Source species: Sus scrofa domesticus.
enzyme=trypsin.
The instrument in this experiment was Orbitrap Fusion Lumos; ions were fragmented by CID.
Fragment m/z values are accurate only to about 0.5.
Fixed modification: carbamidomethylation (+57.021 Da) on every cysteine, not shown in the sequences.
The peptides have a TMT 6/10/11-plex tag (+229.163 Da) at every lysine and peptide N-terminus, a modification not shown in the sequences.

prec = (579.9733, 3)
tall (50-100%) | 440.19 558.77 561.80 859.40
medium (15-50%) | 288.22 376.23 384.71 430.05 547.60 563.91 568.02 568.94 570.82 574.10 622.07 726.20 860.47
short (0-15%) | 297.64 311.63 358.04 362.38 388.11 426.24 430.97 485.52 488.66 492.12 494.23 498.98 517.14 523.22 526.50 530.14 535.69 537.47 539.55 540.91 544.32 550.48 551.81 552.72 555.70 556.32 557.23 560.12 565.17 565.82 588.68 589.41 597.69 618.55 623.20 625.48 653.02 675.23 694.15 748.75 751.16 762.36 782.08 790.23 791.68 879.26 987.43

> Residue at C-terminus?
Arginine (R)

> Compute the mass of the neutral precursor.
1736.898 Da. Working: subtract the proton mass 1.00728 from the m/z, then multiply by 3.

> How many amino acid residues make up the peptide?
A total of 14 residues.

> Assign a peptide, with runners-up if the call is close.
1. ASPHEQPSGTTLQR, 98%

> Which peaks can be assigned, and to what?
440.19	b6^2
859.40	y8
558.77	y10^2
376.23	b5^2
574.10	precursor-18^3
622.07	b4
860.47	y8 iso1
430.05	y8^2
311.63	b4^2
751.16	b5
987.43	y9
517.14	y4
523.22	b8-18^2
879.26	b6
675.23	y6
762.36	y7
488.66	b7^2
494.23	y9^2
623.20	b4 iso1
388.11	b2

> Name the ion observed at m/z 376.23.
Ion b5^2 is the peak at m/z 376.23: the first 5 residues (ASPHE), charge 2+.

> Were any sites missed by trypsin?
Zero missed sites.

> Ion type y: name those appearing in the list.
y4, y6, y7, y8, y9 and y10.

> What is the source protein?
MTSS I-BAR domain containing 2 (MTSS2, A0A8D1NVN5), residues 492 to 505; number of other genes with the same peptide: 20.